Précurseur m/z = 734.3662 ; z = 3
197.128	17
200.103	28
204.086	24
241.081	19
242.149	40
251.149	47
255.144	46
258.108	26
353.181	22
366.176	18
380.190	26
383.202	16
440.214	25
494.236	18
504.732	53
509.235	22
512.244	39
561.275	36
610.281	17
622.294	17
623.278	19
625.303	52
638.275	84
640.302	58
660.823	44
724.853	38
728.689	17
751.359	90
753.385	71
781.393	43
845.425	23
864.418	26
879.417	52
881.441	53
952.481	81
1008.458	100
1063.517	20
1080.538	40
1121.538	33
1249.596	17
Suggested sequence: DFPLSGYVELRYDDEVKR (low)
Observed mass: 2200.077 Da
Fragment matches: 1008.458 -> b9 | 879.417 -> b8 | 1080.538 -> y8 | 1121.538 -> b10 | 1063.517 -> y8-NH3 | 728.689 -> precursor-NH3(3+)

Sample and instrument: The proteins were cleaved with trypsin. How were the ions fragmented? By HCD.